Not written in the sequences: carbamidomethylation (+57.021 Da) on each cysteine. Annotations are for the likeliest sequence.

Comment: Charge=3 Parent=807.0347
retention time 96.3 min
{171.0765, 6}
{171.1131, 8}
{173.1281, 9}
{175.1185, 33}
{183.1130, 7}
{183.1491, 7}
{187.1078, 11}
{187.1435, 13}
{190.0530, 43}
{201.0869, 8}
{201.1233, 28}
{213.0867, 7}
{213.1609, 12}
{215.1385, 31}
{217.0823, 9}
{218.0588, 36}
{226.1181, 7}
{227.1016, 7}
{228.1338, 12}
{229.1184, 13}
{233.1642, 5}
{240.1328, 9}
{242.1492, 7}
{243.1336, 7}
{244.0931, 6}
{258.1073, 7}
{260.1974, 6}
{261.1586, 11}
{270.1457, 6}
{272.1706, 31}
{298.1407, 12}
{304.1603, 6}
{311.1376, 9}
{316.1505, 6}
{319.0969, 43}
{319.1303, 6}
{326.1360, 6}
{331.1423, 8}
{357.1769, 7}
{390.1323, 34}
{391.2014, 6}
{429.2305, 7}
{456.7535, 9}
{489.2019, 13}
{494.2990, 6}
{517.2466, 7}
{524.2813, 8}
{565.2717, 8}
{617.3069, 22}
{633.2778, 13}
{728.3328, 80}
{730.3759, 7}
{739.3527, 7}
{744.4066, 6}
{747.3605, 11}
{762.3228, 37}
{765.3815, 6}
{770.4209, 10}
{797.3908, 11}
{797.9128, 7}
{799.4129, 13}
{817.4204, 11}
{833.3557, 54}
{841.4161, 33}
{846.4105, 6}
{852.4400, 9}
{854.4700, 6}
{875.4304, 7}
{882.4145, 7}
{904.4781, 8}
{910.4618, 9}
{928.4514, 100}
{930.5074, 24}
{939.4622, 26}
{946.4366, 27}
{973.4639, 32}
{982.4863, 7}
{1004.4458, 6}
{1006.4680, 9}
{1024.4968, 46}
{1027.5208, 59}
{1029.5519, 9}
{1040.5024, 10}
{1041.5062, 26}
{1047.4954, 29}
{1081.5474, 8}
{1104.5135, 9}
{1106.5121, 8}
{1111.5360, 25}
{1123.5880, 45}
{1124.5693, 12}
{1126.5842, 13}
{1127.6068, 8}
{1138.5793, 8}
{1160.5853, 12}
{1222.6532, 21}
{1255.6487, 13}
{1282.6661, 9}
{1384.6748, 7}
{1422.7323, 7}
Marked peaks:
| m/z | ion |
|---|---|
| 175.12 | y1 |
| 218.06 | b2 |
| 226.12 | y3++ |
| 304.16 | y2 |
| 331.14 | b3 |
| 357.18 | int. LNE |
| 489.20 | int. IEMD |
| 565.27 | y4 |
| 728.33 | y5 |
| 797.39 | y13-H2O++ |
| 841.42 | y6 |
| 928.45 | y7 |
| 1027.52 | y8 |
| 1126.58 | y9 |
| 1384.67 | y11 |
Top hit: GCIEMDTLNEEVVSLYNFER picked at isotope +1
Match probability: 0.90
Formula: C103H160N26O37S2; Monoisotopic mass: 2417.0879 Da; Explained intensity: 26%; Bonds covered: 12 of 19; From protein: Laminin subunit alpha-5 (LAMA5, O15230); Position in protein: 2898-2917; Protein's organism: Homo sapiens

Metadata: Species: Homo sapiens. Proteomic comparison of early stage (IA/IB) lung adenocarcinoma tumor tissue with matched adjacent non-malignant lung tissue from current or former smokers, 38 paired samples. Each sample was analysed in triplicate LC-MS/MS runs in randomized blocks; proteins were related to clinicopathological variables and survival. Sample conditions: material: lung tissue; clinical group: lung adenocarcinoma tumor; method: nanoLC-MS/MS, Q Exactive Plus, data-dependent, label-free. Proteolysis: trypsin. Fragment ions were generated by HCD.